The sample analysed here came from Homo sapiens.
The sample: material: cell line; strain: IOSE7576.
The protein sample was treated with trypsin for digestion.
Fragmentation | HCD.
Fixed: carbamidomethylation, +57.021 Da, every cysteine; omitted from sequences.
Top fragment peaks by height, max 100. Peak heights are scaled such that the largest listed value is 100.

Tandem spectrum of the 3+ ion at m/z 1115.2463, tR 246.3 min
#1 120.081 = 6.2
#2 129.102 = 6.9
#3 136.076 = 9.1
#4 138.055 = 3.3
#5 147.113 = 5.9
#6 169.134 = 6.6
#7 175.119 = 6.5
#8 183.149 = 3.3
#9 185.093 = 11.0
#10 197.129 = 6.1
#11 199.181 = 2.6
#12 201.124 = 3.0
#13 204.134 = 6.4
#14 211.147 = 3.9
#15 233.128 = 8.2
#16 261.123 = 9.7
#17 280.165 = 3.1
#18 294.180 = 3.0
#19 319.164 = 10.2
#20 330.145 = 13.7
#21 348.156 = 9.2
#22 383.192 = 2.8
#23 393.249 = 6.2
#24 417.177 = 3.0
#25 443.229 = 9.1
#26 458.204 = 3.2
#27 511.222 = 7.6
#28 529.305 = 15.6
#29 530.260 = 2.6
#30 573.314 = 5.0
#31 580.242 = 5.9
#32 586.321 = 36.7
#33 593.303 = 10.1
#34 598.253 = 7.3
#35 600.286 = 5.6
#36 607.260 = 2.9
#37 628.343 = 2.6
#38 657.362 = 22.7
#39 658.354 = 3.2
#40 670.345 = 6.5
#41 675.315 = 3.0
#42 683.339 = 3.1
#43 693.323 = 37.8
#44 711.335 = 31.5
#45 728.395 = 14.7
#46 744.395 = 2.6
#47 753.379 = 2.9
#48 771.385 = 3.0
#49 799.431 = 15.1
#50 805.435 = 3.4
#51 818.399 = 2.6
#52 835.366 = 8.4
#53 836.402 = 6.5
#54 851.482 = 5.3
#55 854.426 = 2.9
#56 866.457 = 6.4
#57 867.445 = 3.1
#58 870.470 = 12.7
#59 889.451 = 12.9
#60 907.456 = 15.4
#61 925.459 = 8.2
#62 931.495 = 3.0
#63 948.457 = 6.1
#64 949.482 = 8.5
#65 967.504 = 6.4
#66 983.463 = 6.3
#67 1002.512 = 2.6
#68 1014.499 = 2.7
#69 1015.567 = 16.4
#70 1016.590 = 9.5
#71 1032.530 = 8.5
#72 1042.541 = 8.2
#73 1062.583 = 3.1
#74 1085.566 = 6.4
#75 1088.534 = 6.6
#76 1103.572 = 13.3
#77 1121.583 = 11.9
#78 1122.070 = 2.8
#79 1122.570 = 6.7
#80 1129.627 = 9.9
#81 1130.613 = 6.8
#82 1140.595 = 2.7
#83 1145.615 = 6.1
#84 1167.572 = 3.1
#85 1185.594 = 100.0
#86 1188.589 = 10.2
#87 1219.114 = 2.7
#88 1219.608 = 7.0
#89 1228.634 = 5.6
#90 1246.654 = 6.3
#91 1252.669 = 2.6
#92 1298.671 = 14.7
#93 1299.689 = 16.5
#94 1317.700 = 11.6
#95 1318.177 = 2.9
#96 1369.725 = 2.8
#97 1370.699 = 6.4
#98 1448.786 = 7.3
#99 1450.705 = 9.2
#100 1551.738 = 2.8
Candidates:
#1 YSPYSIPVPVPDGSSLLTTALPSMAAAAGPLDGK [firm]
Modifications: none
Molecular formula: C151H239N35O48S
Theoretical neutral mass: 3342.7057 Da
Explained intensity: 60%
Backbone bonds with an ion: 19 of 33
Protein match: T-box transcription factor TBX3 (TBX3, O15119)
Organism: Homo sapiens
Precursor neutral mass: 3342.717 Da
Fragment assignments: 1185.59: y13, 693.32: b6-H2O, 586.32: y6, 711.34: b6, 657.36: y7, 529.31: y5, 907.46: b8, 799.43: y9, 728.40: y8, 1298.67: y14, 330.15: b3-H2O, 1103.57: b10, 889.45: b8-H2O, 870.47: y10, 185.09: int. SP, 319.16: y3, 593.30: y13++, 261.12: int. PY, 348.16: b3, 136.08: imm. Y, 233.13: int. PY-CO, 511.22: b4, 598.25: b5, 129.10: y1-H2O, 169.13: int. PV-CO, 1088.53: y12, 204.13: y2, 1085.57: b10-H2O, 393.25: int. PVPV, 197.13: int. PV, 147.11: y1, 580.24: b5-H2O, 458.20: int. PSMAA, 683.34: a6, 1167.57: y13-H2O, 201.12: int. SI, 294.18: int. PVP, 1369.73: y15, 383.19: int. GPLD